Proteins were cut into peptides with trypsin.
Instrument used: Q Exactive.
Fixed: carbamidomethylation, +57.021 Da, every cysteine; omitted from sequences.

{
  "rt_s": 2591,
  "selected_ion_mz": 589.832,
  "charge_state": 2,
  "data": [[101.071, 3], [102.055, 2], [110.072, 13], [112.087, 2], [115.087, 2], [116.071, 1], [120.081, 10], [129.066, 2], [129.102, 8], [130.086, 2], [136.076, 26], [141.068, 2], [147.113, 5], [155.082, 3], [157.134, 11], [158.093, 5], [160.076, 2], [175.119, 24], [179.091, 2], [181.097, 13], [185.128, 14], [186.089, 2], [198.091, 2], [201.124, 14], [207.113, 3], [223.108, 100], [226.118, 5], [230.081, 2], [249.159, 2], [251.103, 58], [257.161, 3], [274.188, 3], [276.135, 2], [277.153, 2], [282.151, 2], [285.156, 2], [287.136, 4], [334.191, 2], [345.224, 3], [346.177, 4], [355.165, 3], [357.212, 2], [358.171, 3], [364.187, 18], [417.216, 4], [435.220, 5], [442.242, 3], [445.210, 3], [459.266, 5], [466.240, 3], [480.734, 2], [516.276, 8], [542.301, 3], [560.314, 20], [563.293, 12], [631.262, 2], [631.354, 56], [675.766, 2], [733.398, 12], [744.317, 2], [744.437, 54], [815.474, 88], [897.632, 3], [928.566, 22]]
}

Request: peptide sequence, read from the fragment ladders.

The precursor's neutral mass is 1177.649 Da, given m/z 589.832 and charge 2+.

Here is the y series, read from the C-terminus and starting from water plus a proton (19.018):
y1 175.119: +156.101 = R
y2 274.188: +99.069 = V
y3 345.224: +71.036 = A
y4 459.266: +114.042 = N
y5 560.314: +101.048 = T
y6 631.354: +71.040 = A
y7 744.437: +113.083 = L/I
y8 815.474: +71.037 = A
y9 928.566: +113.092 = L/I
What remains between the final y ion and the whole peptide (MH+)? 250.09 = possibly S + Y (order not shown)

b series from the N-terminal end, starting value H+ (1.007):
b2 251.103: +250.096 = possibly S + Y (order not shown)
b3 364.187: +113.084 = L/I
b4 435.220: +71.033 = A

Putting the steps together: <250.096>LALATNAVR. This is not a full sequence. Any L could be I.

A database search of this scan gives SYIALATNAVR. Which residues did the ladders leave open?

- SY: calculated 250.095, observed 250.096
Peptide mass: 1177.646 Da (calculated).

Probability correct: 99%
Ions assigned:
* 223.108 = a2
* 815.474 = y8
* 251.103 = b2
* 631.354 = y6
* 744.437 = y7
* 136.076 = imm(Y)
* 175.119 = y1
* 928.566 = y9
* 560.314 = y5
* 364.187 = b3
* 185.128 = internal IA
* 157.134 = internal IA-CO
* 158.093 = y1-NH3
* 435.220 = b4
* 459.266 = y4
* 287.136 = internal ATN
* 417.216 = b4-H2O
* 346.177 = b3-H2O
* 274.188 = y2
* 345.224 = y3
* 358.171 = internal ATNA
* 257.161 = y2-NH3
* 542.301 = y5-H2O
* 442.242 = y4-NH3
* 357.212 = internal ALAT
* 186.089 = internal NA
* 112.087 = imm(R-NH3)
* 285.156 = internal NAV
* 249.159 = internal YI-CO
* 277.153 = internal YI